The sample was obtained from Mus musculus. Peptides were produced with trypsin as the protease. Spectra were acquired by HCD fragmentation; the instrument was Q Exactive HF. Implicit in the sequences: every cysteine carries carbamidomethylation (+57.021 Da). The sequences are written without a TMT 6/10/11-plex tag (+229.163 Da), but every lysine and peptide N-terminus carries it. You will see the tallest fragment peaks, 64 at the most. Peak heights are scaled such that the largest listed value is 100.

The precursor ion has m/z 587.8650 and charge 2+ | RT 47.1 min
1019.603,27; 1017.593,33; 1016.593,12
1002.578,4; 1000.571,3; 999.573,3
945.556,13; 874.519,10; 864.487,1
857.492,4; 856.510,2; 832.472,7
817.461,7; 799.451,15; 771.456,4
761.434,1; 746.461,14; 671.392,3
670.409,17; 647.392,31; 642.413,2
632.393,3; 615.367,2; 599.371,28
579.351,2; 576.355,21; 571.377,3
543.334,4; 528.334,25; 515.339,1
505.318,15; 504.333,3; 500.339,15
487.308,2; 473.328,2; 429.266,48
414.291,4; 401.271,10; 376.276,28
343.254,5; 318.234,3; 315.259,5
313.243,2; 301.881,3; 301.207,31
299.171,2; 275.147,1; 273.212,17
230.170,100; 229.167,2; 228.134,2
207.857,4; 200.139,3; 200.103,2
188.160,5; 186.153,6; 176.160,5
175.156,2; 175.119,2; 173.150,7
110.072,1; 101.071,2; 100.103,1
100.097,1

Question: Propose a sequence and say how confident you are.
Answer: AQVAAEK - 99%

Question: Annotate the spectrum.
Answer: imm. Q at 101.071, internal QV-CO at 200.139, internal QV at 228.134, tag ion at 230.170, a1 at 273.212, internal QVA at 299.171, b1 at 301.207, y1 at 376.276, a2 at 401.271, b2 at 429.266, y2-H2O at 487.308, a3 at 500.339, y2 at 505.318, b3 at 528.334, a4 at 571.377, y3 at 576.355, precursor-NH3^2 at 579.351, b4 at 599.371, a5 at 642.413, y4 at 647.392, b5 at 670.409, y5 at 746.461, a6 at 771.456, b6 at 799.451, y6-H2O at 856.510, y6-NH3 at 857.492, y6 at 874.519

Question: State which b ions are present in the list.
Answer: b1, b2, b3, b4, b5 and b6.